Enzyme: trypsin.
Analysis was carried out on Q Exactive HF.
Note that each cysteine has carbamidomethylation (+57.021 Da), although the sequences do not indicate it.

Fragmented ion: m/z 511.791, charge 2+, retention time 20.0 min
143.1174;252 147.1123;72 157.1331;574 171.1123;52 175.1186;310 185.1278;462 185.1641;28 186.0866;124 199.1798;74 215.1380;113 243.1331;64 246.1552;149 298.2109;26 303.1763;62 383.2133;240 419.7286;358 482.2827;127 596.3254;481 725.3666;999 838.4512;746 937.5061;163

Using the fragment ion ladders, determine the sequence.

Precursor at m/z 511.791 and 2+, hence neutral mass 1021.567 Da.

y series, C-terminal end first, starting from the mass of water plus a proton (19.018):
y1 175.1186: +156.1008 = R
y2 246.1552: +71.0366 = A
y3 383.2133: +137.0581 = H
y4 482.2827: +99.0694 = V
y5 596.3254: +114.0427 = N
y6 725.3666: +129.0412 = E
y7 838.4512: +113.0846 = L/I
Beyond the last y ion, up to the whole peptide (MH+): 184.12 = a mass that would fit A + L/I

From the N-terminus, the b series, with one proton (1.007) as its origin:
b2 185.1278: +184.1205 = a mass that would fit A + L/I
b3 298.2109: +113.0831 = L/I

Together the steps give <gap 184.1205>LENVHAR, with each open stretch written as its mass. Mass does not tell L from I, so L stands for either.

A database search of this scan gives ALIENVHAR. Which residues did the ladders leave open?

184.1205: AL, 184.121 by calculation
Whole peptide: calculated 1021.567 Da, measured 1021.567.

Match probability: 99%
Fragment ions: 725.37 y(6)+; 838.45 y(7)+; 157.13 a(2)+; 596.33 y(5)+; 185.13 b(2)+; 419.73 y(7)++; 175.12 y(1)+; 383.21 y(3)+; 246.16 y(2)+; 482.28 y(4)+; 215.14 int(IE-CO); 243.13 int(IE); 298.21 b(3)+